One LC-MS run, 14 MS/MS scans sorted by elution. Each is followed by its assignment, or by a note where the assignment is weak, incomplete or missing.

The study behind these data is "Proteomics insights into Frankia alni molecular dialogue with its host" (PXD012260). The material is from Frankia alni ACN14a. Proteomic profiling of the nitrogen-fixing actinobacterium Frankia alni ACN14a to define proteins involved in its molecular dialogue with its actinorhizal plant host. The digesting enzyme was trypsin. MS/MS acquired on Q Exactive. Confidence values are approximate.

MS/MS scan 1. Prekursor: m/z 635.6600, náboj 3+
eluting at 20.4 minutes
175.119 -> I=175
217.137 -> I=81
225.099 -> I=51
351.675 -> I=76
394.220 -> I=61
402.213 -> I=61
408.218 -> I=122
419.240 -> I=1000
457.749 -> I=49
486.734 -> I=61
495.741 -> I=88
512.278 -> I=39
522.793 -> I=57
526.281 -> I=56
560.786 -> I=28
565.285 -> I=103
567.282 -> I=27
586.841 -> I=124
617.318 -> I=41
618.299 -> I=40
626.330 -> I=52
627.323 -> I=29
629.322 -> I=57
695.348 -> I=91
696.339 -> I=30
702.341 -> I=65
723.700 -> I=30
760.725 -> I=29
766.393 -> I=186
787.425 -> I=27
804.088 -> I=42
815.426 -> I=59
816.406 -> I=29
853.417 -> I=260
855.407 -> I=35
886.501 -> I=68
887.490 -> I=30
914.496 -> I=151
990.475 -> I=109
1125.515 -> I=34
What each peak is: 175.119 is y1 +R, 695.348 is y7, 853.417 is y9 +SA, 990.475 is y10 +H, 495.741 is y10 2+, 565.285 is b5, 702.341 is b6 +H, 351.675 is b6 2+, 815.426 is b7 +L, 408.218 is b7 2+, 914.496 is b8 +V, 457.749 is b8 2+, 526.281 is b9 2+ +H, 486.734 is y10-H2O 2+, 560.786 is b10-H2O 2+, 886.501 is a8, 629.322 is precursor-H2O 3+, 225.099 is internal HS
Match: HGRVDHLVHSAGAYASAR at M+1
Confidence in the match: firm
Mods: none | Calculated mass: 1902.9561 Da

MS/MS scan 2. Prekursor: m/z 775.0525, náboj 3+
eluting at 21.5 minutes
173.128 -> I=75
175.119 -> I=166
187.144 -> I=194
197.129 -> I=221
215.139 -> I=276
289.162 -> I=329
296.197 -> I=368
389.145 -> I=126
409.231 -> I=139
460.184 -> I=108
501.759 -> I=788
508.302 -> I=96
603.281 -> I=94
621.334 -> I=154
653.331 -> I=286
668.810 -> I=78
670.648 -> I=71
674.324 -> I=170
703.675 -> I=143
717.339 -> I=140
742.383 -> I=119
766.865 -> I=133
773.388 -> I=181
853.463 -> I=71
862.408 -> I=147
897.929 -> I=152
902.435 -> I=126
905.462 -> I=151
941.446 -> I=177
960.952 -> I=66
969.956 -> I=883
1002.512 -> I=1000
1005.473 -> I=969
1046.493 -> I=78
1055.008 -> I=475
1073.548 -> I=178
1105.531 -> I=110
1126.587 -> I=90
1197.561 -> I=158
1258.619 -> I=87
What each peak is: 175.119 is y1 +R, 289.162 is y3 +GG, 603.281 is y6 +AQD, 674.324 is y7 +A, 773.388 is y8 +V, 902.435 is y9 +E, 1197.561 is y12 +GTH, 862.408 is y17 2+, 897.929 is y18 2+ +A, 941.446 is y19 2+ +S, 969.956 is y20 2+ +G, 1005.473 is y21 2+ +A, 670.648 is y21 3+, 1055.008 is y22 2+ +V, 703.675 is y22 3+, 1105.531 is y23 2+ +T, 215.139 is b2 +LT, 1126.587 is b12, 960.952 is y20-H2O 2+, 197.129 is b2-H2O, 296.197 is b3-H2O, 187.144 is a2
Match: LTVAGSASARPN[+0.9840]GTHEVAAQDGGR
Confidence in the match: good
Mods: deamidation on N12 | Calculated mass: 2322.1312 Da | Precursor error: +1.9 ppm

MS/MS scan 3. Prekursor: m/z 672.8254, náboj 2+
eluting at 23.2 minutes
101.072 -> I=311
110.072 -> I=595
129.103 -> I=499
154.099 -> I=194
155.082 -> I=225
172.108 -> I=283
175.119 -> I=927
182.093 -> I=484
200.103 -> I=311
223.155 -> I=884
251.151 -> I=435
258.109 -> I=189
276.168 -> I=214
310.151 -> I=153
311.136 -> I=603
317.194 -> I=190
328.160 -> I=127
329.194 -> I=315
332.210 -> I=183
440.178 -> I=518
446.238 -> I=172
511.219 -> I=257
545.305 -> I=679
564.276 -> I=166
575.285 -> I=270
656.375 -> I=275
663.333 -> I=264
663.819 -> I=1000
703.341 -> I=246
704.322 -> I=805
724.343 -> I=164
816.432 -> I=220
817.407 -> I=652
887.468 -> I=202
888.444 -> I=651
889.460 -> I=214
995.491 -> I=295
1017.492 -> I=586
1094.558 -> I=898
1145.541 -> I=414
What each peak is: 175.119 is y1 +R, 317.194 is y3 +AA, 446.238 is y4 +Q[+0.9840], 575.285 is y5 +E, 704.322 is y6 +E, 817.407 is y7 +I, 888.444 is y8 +A, 1017.492 is y9 +E, 1145.541 is y10 +Q, 200.103 is b2 +QA, 328.160 is b3 +Q, 564.276 is y10-H2O 2+, 182.093 is b2-H2O, 310.151 is b3-H2O, 311.136 is b3-NH3, 440.178 is b4-NH3, 511.219 is b5-NH3, 101.072 is a1, 172.108 is a2, 663.819 is precursor-H2O 2+, 258.109 is internal QE
Match: QAQEAIEEQ[+0.9840]AAR
Confidence in the match: firm
Mods: deamidation on Q9 | Calculated mass: 1343.6317 Da | Precursor error: +3.4 ppm

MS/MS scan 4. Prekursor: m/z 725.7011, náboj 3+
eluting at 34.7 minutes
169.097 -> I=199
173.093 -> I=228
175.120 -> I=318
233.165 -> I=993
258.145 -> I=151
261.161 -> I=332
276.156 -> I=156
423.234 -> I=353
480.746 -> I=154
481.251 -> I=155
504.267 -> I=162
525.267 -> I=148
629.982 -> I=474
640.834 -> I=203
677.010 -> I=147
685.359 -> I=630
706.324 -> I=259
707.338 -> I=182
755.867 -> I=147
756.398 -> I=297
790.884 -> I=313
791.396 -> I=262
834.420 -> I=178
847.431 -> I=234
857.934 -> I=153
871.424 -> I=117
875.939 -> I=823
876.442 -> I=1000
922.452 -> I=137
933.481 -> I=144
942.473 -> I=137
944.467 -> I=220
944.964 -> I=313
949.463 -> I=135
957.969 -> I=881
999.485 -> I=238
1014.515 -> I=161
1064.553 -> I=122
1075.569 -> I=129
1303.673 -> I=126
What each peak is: 276.156 is y2 +EK, 504.267 is y4 +VE, 706.324 is y6 +SD, 834.420 is y7 +K, 933.481 is y8 +V, 1075.569 is y10 +AA, 1303.673 is y12 +ID, 857.934 is y16 2+, 922.452 is y17 2+ +E, 957.969 is y18 2+ +A, 1014.515 is y19 2+ +L, 261.161 is b2 +FL, 258.145 is y2-H2O, 949.463 is y18-NH3 2+, 233.165 is a2
Match: FLAEN[-17.0265]GEKIDAAVKSDVEEK
Confidence in the match: fair

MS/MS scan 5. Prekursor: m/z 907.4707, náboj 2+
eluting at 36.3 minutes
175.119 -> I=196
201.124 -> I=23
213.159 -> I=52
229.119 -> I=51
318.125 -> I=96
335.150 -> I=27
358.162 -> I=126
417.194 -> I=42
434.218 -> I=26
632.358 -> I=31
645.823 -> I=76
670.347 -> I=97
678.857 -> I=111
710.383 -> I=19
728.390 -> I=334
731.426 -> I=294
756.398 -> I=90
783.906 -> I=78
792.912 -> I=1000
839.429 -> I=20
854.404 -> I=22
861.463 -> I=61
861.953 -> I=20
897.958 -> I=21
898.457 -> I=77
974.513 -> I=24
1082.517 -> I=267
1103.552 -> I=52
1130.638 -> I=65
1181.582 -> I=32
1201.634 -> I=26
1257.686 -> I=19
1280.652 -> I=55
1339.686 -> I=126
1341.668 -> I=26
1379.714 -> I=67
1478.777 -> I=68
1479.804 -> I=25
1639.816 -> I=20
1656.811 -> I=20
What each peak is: 175.119 is y1 +R, 335.150 is y2 +C[+57.0215], 434.218 is y3 +V, 632.358 is y5 +VV, 731.426 is y6 +V, 974.513 is y8 +QD, 1103.552 is y9 +E, 678.857 is y11 2+ +PR, 728.390 is y12 2+ +V, 792.912 is y13 2+ +E, 229.119 is b2 +LD, 358.162 is b3 +E, 710.383 is b6 +VPR, 839.429 is b7 +E, 1082.517 is b9 +QD, 1181.582 is b10 +V, 1280.652 is b11 +V, 1379.714 is b12 +V, 1478.777 is b13 +V, 318.125 is y2-NH3, 417.194 is y3-NH3, 1339.686 is y11-NH3, 670.347 is y11-NH3 2+, 783.906 is y13-H2O 2+, 201.124 is a2, 897.958 is precursor-H2O 2+, 898.457 is precursor-NH3 2+
Match: LDEVPREQDVVVVC[+57.0215]R at M+1
Confidence in the match: firm
Mods: carbamidomethylation on C14 | Calculated mass: 1811.9200 Da

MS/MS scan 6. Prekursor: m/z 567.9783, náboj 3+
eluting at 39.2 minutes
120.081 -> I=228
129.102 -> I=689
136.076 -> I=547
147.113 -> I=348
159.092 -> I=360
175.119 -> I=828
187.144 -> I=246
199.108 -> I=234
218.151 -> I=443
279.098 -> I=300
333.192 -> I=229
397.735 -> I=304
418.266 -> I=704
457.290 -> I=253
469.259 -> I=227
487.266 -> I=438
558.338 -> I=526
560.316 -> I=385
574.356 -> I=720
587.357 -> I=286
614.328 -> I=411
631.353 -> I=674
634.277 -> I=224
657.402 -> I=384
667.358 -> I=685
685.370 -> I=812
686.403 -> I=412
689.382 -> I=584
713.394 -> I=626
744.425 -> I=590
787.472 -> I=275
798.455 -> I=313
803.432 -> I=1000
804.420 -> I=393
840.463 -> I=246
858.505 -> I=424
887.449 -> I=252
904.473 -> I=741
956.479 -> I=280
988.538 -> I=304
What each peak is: 147.113 is y1 +K, 218.151 is y2 +A, 418.266 is y4 +SI, 574.356 is y6 +GV, 689.382 is y7 +D, 803.432 is y8 +N, 904.473 is y9 +T, 487.266 is b4, 685.370 is b6 +PT, 798.455 is b7 +I, 129.102 is y1-H2O, 887.449 is y9-NH3, 469.259 is b4-H2O, 667.358 is b6-H2O, 199.108 is internal PT, 159.092 is imm W
Match: KW[+15.9949]GVPTITNDGVSIAK
Confidence in the match: fair

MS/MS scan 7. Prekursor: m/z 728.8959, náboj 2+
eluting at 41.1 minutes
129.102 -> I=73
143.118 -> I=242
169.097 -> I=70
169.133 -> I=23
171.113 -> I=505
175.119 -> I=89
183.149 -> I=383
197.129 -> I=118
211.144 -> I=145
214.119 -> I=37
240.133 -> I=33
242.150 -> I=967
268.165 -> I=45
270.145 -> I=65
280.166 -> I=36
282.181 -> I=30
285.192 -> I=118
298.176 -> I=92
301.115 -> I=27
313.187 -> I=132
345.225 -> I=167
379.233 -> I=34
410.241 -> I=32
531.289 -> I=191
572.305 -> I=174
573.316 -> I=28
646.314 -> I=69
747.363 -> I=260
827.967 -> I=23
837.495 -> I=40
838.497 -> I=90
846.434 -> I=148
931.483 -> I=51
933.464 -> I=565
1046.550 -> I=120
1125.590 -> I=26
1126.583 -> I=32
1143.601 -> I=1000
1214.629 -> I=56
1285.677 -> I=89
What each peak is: 175.119 is y1 +R, 345.225 is y3 +AV, 531.289 is y5 +AD, 646.314 is y6 +D, 747.363 is y7 +T, 846.434 is y8 +V, 933.464 is y9 +S, 1046.550 is y10 +I, 1143.601 is y11 +P, 572.305 is y11 2+, 1214.629 is y12 +A, 1285.677 is y13 +A, 171.113 is b2 +AV, 242.150 is b3 +A, 313.187 is b4 +A, 410.241 is b5 +P, 1125.590 is y11-H2O, 1126.583 is y11-NH3, 143.118 is a2, 285.192 is a4, 169.097 is internal AP, 183.149 is internal PI-CO, 211.144 is internal PI, 240.133 is internal AAP, 280.166 is internal PIS-H2O, 282.181 is internal API, 298.176 is internal PIS
Match: AVAAPISVTDADAVR at M+1
Confidence in the match: firm
Mods: none | Calculated mass: 1454.7729 Da

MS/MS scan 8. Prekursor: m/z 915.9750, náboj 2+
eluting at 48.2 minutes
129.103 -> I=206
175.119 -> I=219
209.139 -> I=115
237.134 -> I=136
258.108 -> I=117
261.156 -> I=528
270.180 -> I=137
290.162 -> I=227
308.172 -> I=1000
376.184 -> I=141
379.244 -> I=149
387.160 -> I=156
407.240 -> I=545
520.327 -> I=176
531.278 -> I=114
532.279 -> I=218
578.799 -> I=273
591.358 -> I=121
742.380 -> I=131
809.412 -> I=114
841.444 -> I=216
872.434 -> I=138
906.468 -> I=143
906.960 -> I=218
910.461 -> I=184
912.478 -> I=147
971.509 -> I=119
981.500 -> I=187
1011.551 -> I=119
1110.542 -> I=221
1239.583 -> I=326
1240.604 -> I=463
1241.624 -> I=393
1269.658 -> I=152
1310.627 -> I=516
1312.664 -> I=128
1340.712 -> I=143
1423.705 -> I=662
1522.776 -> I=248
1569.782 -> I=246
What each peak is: 175.119 is y1 +R, 809.412 is y7, 910.461 is y8 +T, 981.500 is y9 +A, 1110.542 is y10 +E, 1239.583 is y11 +E, 1310.627 is y12 +A, 1423.705 is y13 +L, 1522.776 is y14 +V, 308.172 is b3 +GIH, 407.240 is b4 +V, 520.327 is b5 +L, 591.358 is b6 +A, 742.380 is b14 2+, 290.162 is b3-H2O, 379.244 is a4, 906.468 is precursor-H2O 2+, 906.960 is precursor-NH3 2+, 209.139 is internal HV-CO, 237.134 is internal HV
Match: GIHVLAEEATGLYEATR at M+1
Confidence in the match: firm
Mods: none | Calculated mass: 1828.9319 Da

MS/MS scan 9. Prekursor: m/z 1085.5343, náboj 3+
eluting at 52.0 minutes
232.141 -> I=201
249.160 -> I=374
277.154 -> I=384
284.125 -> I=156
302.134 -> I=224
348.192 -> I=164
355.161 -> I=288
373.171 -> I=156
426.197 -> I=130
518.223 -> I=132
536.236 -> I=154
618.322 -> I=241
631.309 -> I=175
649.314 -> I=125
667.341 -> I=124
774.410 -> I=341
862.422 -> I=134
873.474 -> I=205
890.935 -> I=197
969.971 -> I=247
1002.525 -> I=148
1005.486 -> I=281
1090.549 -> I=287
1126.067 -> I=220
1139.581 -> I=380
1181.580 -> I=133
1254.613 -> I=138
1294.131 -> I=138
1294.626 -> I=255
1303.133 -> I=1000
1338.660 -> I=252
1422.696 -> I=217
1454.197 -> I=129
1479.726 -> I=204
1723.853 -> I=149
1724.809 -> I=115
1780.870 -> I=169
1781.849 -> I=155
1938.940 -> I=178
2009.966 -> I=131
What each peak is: 232.141 is y2 +GR, 618.322 is y6, 774.410 is y8 +GV, 873.474 is y9 +V, 1002.525 is y10 +E, 1139.581 is y11 +H, 1254.613 is y12 +D, 1422.696 is y14 +PA, 1479.726 is y15 +G, 1723.853 is y17 +PF, 862.422 is y17 2+, 1780.870 is y18 +G, 890.935 is y18 2+, 1938.940 is y20 +GT, 969.971 is y20 2+, 2009.966 is y21 +A, 1005.486 is y21 2+, 1090.549 is y23 2+ +GL, 1126.067 is y24 2+ +A, 1303.133 is y27 2+ +PEQ, 1338.660 is y28 2+ +A, 277.154 is b2 +IY, 348.192 is b3 +A, 649.314 is b6 +TEA, 1181.580 is y25-NH3 2+, 1294.131 is y27-H2O 2+, 1294.626 is y27-NH3 2+, 631.309 is b6-H2O, 249.160 is a2, 284.125 is internal PAD, 302.134 is internal ATE, 355.161 is internal PEQ, 373.171 is internal ATEA, 426.197 is internal APEQ
Match: IYATEAPEQAGLAGTGPFGPADHEVGVGSLEGR at M+1
Confidence in the match: firm
Mods: none | Calculated mass: 3252.5687 Da

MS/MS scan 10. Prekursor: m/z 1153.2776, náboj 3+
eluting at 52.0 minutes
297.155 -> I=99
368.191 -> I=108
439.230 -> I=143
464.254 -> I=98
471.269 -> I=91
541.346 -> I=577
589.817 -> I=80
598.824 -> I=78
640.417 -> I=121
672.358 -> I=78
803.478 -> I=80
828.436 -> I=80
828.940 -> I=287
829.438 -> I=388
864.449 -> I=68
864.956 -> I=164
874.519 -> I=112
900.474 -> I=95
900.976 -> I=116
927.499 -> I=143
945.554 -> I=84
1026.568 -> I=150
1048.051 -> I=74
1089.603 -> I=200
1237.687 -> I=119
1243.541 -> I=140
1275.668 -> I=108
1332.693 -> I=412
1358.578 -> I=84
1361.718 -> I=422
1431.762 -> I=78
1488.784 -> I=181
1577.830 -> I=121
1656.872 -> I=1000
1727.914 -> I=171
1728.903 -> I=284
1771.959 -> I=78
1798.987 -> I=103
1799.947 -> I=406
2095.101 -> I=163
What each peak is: 541.346 is y5, 640.417 is y6 +V, 803.478 is y7 +Y, 874.519 is y8 +A, 945.554 is y9 +A, 1089.603 is y11 +GS, 1275.668 is y13 +GE, 1332.693 is y14 +G, 1431.762 is y15 +V, 1488.784 is y16 +G, 1656.872 is y18 +PA, 828.940 is y18 2+, 1727.914 is y19 +A, 2095.101 is y24, 1048.051 is y24 2+, 471.269 is b4, 828.436 is b9, 927.499 is b10 +V, 464.254 is b10 2+, 1026.568 is b11 +V, 1361.718 is b14 +STF, 829.438 is b18 2+, 1728.903 is b19 +A, 864.956 is b19 2+, 1799.947 is b20 +A, 900.474 is b20 2+, 598.824 is b13-H2O 2+, 672.358 is b14-H2O 2+, 1771.959 is a20, 297.155 is internal PGAA, 368.191 is internal PGAAA, 439.230 is internal PGAAAA, 900.976 is b20 2+ M+1
Match: RKADSGAAAVVSTFPGAAAAPAGVGGEGSAAYVPVLGR at M+2
Confidence in the match: good
Mods: none | Calculated mass: 3454.7957 Da

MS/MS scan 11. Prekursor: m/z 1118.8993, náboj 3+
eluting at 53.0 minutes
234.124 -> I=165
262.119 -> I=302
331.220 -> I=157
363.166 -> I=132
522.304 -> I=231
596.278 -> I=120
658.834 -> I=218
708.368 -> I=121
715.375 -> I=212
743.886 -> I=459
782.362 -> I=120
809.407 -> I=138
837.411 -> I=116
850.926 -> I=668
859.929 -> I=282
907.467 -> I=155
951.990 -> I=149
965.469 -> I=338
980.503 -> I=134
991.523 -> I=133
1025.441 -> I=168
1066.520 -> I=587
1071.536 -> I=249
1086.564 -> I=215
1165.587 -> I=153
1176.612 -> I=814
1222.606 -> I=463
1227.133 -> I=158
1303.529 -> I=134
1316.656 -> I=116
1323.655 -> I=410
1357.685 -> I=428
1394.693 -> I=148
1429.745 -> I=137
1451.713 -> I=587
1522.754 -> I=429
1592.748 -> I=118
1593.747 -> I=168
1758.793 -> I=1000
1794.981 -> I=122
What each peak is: 522.304 is y4, 708.368 is y6 +AD, 837.411 is y7 +E, 965.469 is y9 +GA, 1066.520 is y10 +T, 1165.587 is y11 +V, 1222.606 is y12 +G, 1323.655 is y13 +T, 1394.693 is y14 +A, 1451.713 is y15 +G, 1522.754 is y16 +A, 1086.564 is b10, 1316.656 is b12 +TE, 658.834 is b12 2+, 1429.745 is b13 +L, 715.375 is b13 2+, 743.886 is b14 2+ +G, 809.407 is b15 2+ +M, 859.929 is b16 2+ +T, 951.990 is b18 2+ +IA, 980.503 is b19 2+ +G, 850.926 is b16-H2O 2+, 907.467 is b17-H2O 2+
Match: LLSAEHAQHVTELGMTIAGATGVTGAEADLAYR at M+1
Confidence in the match: firm
Mods: none | Calculated mass: 3352.6722 Da

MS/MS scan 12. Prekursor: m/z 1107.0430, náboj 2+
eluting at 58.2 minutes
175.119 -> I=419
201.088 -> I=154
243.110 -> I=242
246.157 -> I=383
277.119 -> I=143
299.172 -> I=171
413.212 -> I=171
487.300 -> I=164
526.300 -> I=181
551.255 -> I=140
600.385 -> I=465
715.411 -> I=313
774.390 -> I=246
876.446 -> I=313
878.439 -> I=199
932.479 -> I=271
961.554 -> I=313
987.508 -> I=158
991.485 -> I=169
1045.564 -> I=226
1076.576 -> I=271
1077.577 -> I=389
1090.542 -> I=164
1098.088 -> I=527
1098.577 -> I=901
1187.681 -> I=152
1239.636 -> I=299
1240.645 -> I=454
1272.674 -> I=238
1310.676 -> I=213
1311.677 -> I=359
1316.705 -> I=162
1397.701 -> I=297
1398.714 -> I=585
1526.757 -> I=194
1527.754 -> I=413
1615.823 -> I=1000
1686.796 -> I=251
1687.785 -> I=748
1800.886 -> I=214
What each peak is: 175.119 is y1 +R, 246.157 is y2 +A, 487.300 is y4 +QI, 600.385 is y5 +L, 715.411 is y6 +D, 961.554 is y8 +FV, 1076.576 is y9 +D, 1239.636 is y10 +Y, 1310.676 is y11 +A, 1397.701 is y12 +S, 1526.757 is y13 +E, 1686.796 is y14 +C[+57.0215], 299.172 is b3 +GIQ, 413.212 is b4 +N, 526.300 is b5 +L, 1077.577 is y9 M+1, 1240.645 is y10 M+1, 1311.677 is y11 M+1, 1398.714 is y12 M+1, 1527.754 is y13 M+1, 1687.785 is y14 M+1
Match: GIQNLC[+57.0215]ESAYDFVDLQIAR at M+1
Confidence in the match: firm
Mods: carbamidomethylation on C6 | Calculated mass: 2211.0630 Da

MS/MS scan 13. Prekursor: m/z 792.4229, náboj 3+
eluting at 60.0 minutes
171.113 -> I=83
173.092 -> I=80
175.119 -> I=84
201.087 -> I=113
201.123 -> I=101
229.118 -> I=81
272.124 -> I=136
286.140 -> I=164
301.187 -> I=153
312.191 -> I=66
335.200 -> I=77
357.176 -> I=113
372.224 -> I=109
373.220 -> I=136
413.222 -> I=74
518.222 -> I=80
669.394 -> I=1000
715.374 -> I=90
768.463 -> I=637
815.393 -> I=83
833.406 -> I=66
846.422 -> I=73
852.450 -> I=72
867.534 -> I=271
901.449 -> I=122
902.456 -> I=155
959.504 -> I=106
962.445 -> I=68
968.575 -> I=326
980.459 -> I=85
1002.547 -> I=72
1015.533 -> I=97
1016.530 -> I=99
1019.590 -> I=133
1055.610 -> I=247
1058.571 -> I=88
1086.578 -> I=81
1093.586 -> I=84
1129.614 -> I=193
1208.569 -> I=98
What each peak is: 175.119 is y1 +R, 852.450 is y7, 1093.586 is y10 +GAL, 312.191 is b3 +TPL, 959.504 is b19-H2O 2+, 171.113 is a2
Match: TPLIDEADALLEGALAKDVYTR at M+1
Confidence in the match: tentative

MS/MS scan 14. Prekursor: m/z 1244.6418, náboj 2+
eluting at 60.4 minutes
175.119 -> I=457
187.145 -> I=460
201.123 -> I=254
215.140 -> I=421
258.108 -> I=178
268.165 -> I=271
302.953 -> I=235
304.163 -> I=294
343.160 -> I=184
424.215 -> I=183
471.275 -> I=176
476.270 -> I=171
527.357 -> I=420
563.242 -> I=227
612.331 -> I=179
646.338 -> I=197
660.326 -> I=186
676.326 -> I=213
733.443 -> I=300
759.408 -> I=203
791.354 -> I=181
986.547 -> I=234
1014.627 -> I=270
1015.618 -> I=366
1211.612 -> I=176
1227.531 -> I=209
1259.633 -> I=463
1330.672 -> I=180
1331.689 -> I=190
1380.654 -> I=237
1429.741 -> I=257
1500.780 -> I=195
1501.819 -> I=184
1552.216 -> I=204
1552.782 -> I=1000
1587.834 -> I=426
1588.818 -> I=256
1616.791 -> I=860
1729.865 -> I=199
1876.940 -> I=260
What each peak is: 175.119 is y1 +R, 1259.633 is y12, 1616.791 is y15 +PM[+15.9949]I, 1729.865 is y16 +L, 1876.940 is y17 +F, 343.160 is b4, 612.331 is b7 +VGI, 759.408 is b8 +F, 1552.782 is y15-CH4SO, 424.215 is b5-H2O
Match: AGDVVGIFLPM[+15.9949]IPEVAAAMLAC[+57.0215]AR
Confidence in the match: tentative